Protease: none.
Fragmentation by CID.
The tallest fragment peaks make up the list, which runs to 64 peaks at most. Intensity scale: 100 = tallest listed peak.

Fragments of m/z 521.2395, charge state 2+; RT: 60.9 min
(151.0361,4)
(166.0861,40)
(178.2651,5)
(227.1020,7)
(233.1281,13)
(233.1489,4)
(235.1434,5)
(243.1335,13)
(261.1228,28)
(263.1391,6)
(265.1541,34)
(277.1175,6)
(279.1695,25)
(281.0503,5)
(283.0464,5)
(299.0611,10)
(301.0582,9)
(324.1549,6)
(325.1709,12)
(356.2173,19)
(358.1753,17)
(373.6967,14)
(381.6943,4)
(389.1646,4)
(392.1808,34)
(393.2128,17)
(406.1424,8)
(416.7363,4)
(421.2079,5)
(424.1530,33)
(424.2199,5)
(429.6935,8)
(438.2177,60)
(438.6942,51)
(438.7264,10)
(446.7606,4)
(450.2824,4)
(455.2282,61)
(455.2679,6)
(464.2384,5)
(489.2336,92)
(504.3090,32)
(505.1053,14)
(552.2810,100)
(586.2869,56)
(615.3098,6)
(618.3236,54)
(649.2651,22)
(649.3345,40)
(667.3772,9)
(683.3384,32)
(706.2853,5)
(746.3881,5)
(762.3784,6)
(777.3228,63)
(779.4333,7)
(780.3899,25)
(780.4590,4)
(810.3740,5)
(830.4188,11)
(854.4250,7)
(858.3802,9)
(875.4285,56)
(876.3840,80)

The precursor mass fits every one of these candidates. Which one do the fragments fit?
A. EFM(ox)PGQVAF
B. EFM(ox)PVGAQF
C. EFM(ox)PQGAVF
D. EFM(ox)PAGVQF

It's C: EFM(ox)PQGAVF.

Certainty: very strong, 99%
Fragment annotation:
876.3840: b8
777.3228: b7
618.3236: y6
166.0861: y1
265.1541: y2
424.1530: b3
649.2651: b5
393.2128: y4
858.3802: b8-H2O
406.1424: b3-H2O
277.1175: b2
706.2853: b6
Likely co-fragmented peptide: PYPPPPPEF, charge 2, m/z 520.76; its peaks: b2 261.1228, b3 358.1753, y3 392.1808, b4 455.2282, y4 489.2336, b5 552.2810, y5 586.2869, b6 649.3345, y6 683.3384, b7 746.3881, y7 780.3899, b8 875.4285